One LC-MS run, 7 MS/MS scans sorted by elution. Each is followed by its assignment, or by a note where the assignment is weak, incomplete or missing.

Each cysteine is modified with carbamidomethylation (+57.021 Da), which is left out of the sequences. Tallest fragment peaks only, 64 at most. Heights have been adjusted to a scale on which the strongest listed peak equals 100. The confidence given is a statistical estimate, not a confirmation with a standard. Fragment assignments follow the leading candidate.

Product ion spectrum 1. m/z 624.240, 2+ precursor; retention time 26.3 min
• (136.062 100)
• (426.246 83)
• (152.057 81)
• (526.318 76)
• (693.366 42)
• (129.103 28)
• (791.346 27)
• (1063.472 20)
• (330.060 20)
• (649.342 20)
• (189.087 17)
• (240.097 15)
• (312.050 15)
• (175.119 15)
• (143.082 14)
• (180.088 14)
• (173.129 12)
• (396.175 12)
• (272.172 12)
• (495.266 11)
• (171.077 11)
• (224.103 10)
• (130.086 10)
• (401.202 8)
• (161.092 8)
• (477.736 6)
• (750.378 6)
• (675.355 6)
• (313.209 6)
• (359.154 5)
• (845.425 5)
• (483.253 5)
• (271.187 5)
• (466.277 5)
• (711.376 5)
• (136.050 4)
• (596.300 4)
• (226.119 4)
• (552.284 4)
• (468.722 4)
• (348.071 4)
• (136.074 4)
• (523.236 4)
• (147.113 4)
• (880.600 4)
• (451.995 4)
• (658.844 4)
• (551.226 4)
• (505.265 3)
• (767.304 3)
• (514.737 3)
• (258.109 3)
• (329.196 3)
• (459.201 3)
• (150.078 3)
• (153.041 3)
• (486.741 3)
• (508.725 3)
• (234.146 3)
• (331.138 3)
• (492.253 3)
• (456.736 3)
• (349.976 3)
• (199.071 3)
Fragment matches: y1 175.119, y2 272.172, y3 329.196, y4 426.246, y7 791.346, y7^2 396.175, b2 189.087, y5-98 495.266, y7-98 693.366, b2-18 171.077, b3-98 258.109, b4-98 359.154, a2 161.092
Best hit: STS[Phospho]TPTS[Phospho]PGPR, 50%; or STST[Phospho]PTS[Phospho]PGPR, 35%; or ST[Phospho]STPTS[Phospho]PGPR, 5%
Source protein: Ataxin-2-like protein (Atxn2l, Q7TQH0)

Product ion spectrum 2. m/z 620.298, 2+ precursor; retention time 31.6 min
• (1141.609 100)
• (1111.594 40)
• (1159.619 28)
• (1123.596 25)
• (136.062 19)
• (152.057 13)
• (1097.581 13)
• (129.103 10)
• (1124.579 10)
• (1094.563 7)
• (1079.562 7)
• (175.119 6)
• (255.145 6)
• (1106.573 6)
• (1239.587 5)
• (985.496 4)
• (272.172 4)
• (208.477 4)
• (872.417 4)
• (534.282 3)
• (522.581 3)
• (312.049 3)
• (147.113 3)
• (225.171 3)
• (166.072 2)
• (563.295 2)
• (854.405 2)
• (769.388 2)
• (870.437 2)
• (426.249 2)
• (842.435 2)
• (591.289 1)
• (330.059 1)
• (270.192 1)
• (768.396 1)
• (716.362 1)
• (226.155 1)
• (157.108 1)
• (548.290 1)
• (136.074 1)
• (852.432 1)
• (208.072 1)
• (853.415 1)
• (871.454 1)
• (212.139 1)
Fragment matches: y1 175.119, y2 272.172, y7 716.362, b2 270.192, y1-18 157.108, y2-17 255.145, y9-98 872.417, y10-98 985.496, b4-98 426.249, b8-98 769.388, b9-98 870.437, precursor 1239.587
Best hit: RLSS[Phospho]TGGQTPR, 50%; or RLS[Phospho]STGGQTPR, 30%
Source protein: Protein IWS1 homolog (Iws1, Q8C1D8)

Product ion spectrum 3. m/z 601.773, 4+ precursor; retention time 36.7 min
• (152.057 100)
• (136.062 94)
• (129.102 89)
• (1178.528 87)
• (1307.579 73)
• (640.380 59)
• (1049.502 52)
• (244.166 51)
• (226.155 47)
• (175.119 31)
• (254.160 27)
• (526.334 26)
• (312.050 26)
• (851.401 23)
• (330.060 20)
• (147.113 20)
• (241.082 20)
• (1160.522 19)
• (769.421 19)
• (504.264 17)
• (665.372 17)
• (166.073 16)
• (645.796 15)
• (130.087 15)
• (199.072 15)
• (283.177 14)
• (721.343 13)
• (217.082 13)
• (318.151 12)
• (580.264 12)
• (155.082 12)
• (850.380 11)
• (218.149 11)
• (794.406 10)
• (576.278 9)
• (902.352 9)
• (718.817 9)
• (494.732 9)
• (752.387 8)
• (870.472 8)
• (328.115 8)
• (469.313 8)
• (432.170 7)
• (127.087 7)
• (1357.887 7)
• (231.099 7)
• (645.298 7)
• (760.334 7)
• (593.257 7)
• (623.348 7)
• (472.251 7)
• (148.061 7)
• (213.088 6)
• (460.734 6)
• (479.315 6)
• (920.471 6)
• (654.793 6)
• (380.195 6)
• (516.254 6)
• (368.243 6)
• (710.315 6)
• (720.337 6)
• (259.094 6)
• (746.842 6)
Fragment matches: y1 147.113, y2 244.166, y4 469.313, y5 526.334, y6 640.380, y7 769.421, y8 870.472, b2 254.160, b4 479.315, b6 665.372, b7 794.406, y1-18 129.102, y1-17 130.087, y2-18 226.155, y6-17 623.348, y7-17 752.387, b9-98 920.471, b9-98^2 460.734, b10-98 1049.502, b11-98 1178.528, b12-98 1307.579, b13-98^2 718.817, int(PKG) 283.177
Best hit: RPPKGEEGS[Phospho]EEEETENGPKPK, 99%
Molecular formula: C96H155N28O42P; Source protein: RNA polymerase-associated protein CTR9 homolog (Ctr9, Q62018); Order not fixed by the main ion series: R1-P2, P3-K4, G5-E6, G8-E13, P18-K19

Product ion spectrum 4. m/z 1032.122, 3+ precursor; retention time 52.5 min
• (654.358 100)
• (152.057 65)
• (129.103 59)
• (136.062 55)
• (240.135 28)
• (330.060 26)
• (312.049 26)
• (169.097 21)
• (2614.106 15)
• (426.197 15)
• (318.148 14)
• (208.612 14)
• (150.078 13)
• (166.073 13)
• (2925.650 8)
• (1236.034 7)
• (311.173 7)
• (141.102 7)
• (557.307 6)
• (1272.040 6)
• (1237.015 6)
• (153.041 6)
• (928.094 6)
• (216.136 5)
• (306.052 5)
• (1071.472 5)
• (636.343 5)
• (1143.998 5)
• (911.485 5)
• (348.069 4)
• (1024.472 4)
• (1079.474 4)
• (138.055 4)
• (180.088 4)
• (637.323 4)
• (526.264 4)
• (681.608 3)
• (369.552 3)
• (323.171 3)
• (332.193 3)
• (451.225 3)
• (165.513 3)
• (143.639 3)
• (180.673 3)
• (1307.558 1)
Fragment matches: y3 332.193, y5 557.307, y6 654.358, y8 911.485, y19^2 1079.474, y20^2 1143.998, b2 216.136, y1-18 129.103, y6-17 637.323, y22-98^2 1236.034, int(PAA) 240.135, int(PAAA) 311.173, int(PPQ) 323.171, int(PAAAD) 426.197
Best hit: SKPAAADS[Phospho]EGEEEEEDTAKEKEPPQQGK, 65%; or SKPAAADSEGEEEEEDT[Phospho]AKEKEPPQQGK, 25%
Source protein: ATP-binding cassette sub-family F member 1 (Abcf1, Q6P542)

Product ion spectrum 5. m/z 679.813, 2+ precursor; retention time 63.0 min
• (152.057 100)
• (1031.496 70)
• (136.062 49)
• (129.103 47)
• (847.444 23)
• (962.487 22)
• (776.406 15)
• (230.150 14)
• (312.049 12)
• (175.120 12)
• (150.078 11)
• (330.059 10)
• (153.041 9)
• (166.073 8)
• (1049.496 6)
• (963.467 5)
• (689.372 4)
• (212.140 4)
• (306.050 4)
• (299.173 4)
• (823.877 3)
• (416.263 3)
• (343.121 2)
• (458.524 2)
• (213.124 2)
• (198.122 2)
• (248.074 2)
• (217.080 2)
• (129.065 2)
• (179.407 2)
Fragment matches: y1 175.120, y3 416.263, y5 689.372, y6 776.406, y7 847.444, y8 962.487, b2 230.150, y9-98 1031.496, b2-18 212.140, b2-17 213.124, b3-98 299.173
Best hit: TKS[Phospho]DASCIIQR, 98%
Molecular formula: C51H92N17O22PS; Source protein: Ras association domain-containing protein 4 (Rassf4, Q8CB96); Order not fixed by the main ion series: T1-K2, C7-I8, I9-Q10

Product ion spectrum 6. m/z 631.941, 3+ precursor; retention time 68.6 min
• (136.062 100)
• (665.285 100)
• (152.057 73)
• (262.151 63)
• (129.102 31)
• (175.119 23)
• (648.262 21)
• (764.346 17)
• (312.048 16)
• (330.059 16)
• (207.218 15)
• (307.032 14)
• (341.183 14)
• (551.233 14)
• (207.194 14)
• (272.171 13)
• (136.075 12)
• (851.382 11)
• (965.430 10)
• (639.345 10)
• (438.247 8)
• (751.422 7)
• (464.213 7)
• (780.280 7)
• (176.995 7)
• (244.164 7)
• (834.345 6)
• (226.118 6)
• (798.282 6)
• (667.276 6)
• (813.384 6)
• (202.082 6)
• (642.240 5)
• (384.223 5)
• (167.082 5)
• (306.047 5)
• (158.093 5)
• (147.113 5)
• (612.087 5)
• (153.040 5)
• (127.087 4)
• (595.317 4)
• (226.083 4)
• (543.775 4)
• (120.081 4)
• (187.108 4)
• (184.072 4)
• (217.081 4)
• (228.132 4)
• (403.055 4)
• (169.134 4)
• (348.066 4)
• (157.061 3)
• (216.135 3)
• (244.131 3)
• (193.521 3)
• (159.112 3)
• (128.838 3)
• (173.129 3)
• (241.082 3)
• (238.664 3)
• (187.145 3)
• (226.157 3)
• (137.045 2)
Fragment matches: y1 175.119, y2 262.151, y4 464.213, y5 551.233, y6 665.285, y7 764.346, y8 851.382, y9 965.430, b2 216.135, b5 642.240, y1-17 158.093, y6-17 648.262, y8-17 834.345, b4-98 384.223, b7-18 798.282
Best hit: KSS[Phospho]VCSSLNSVNSSDSR, 65%; or KSSVCSS[Phospho]LNSVNSSDSR, 15%; or KS[Phospho]SVCSSLNSVNSSDSR, 10%; or KSSVCS[Phospho]SLNSVNSSDSR, 10%
Source protein: Protein MTSS 1 (Mtss1, Q8R1S4)

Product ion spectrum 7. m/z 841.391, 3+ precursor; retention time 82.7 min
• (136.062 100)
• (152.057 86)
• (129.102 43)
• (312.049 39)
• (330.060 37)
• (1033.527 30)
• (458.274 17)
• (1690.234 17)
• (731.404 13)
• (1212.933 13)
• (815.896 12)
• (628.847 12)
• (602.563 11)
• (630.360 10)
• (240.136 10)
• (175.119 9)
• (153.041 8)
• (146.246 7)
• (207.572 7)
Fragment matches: y1 175.119, y4 458.274, y6 630.360, y7 731.404, y10 1033.527, b2-17 240.136
Best hit: QKEAGLSQS[Phospho]HDDLSNTTATPSVR, 30%; or QKEAGLS[Phospho]QSHDDLSNTTATPSVR, 25%

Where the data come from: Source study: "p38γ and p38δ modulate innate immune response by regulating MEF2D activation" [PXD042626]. The origin of the sample is Mus musculus. Proteolysis: trypsin. MS/MS acquired on Q Exactive HF.